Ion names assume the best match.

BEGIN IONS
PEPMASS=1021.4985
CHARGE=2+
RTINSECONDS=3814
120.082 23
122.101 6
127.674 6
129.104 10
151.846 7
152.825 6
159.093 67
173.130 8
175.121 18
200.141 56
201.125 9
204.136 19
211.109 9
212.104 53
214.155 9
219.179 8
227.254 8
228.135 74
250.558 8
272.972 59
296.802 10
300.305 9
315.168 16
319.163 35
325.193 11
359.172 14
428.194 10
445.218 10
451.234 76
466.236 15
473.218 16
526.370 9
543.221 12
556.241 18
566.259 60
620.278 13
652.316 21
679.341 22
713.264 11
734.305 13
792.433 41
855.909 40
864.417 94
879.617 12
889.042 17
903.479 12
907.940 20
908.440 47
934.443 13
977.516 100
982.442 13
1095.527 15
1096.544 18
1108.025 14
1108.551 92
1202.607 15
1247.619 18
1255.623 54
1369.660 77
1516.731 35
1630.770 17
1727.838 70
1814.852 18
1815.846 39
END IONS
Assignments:
m/z 175.121: y1
m/z 451.234: y3
m/z 566.259: y4
m/z 679.341: y5
m/z 792.433: y6
m/z 977.516: y8
m/z 1108.551: y9
m/z 1255.623: y10
m/z 1369.660: y11
m/z 1516.731: y12
m/z 1630.770: y13
m/z 1727.838: y14
m/z 864.417: y14 2+
m/z 1814.852: y15
m/z 907.940: y15 2+
m/z 228.135: b2
m/z 315.168: b3
m/z 934.443: b8
m/z 903.479: y7-NH3
m/z 855.909: y14-NH3 2+
m/z 211.109: b2-NH3
m/z 200.141: a2
m/z 173.130: internal-IS-CO
m/z 201.125: internal-IS
m/z 212.104: internal-PN
m/z 359.172: internal-PNF
m/z 473.218: internal-PNFN
m/z 120.082: imm F
m/z 1815.846: y15 iso1
What it could be: {"NISPNFNFMGQLLDFER": 0.99}
Elemental formula: C92H136N24O27S
Precursor error: +4.7 ppm
Backbone bonds with an ion: 13 of 16
Observed mass: 2040.982 Da

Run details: This one is from Homo sapiens. The data were collected using HCD fragmentation.